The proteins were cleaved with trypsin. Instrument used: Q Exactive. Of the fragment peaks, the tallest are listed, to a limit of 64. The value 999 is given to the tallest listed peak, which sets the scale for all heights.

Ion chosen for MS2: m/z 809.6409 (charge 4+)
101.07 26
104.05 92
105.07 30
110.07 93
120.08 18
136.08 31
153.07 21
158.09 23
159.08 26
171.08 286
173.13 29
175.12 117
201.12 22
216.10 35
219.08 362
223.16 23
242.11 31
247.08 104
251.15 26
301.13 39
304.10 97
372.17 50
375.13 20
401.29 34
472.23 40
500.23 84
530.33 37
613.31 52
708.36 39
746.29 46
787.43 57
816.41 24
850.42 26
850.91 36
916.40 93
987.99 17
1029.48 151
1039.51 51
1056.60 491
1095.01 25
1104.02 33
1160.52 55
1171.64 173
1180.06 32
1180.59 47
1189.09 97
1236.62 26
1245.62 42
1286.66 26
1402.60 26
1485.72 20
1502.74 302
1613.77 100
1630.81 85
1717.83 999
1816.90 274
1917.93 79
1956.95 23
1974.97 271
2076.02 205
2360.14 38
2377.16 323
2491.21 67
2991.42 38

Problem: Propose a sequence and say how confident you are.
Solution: DMGAAYHIGIMTGTVSQSEDDLRGAEELIR
Reliability: confident
Other candidates: none

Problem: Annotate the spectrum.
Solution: y15 at 1717.83, y9 at 1056.60, a2 at 219.08, y22 at 2377.16, y13 at 1502.74, y16 at 1816.90, y18 at 1974.97, y19 at 2076.02, y10 at 1171.64, b10 at 1029.48, y1 at 175.12, b2 at 247.08, y14-NH3 at 1613.77, b3 at 304.10, y22(2+) at 1189.09, Imm-H at 110.07, b9 at 916.40, Imm-M at 104.05, y14 at 1630.81, y17 at 1917.93, y7 at 787.43, b11 at 1160.52, internal AYH at 372.17, b7 at 746.29, y23(2+) at 1245.62, y12(2+) at 708.36, internal YH at 301.13, y22-NH3 at 2360.14, y4 at 530.33, y15-NH3(2+) at 850.91, internal SQ at 216.10, y3 at 401.29, y20(2+) at 1104.02, y22-H2O(2+) at 1180.06, Imm-Y at 136.08, internal TV-CO at 173.13, internal TG at 159.08, y15-H2O(2+) at 850.42, internal HI at 251.15, Imm-Q at 101.07, y23-H2O(2+) at 1236.62, y11 at 1286.66, y20-H2O(2+) at 1095.01, y18-H2O at 1956.95, internal HI-CO at 223.16, y1-NH3 at 158.09, internal TV at 201.12, b4 at 375.13, y13-NH3 at 1485.72, y18(2+) at 987.99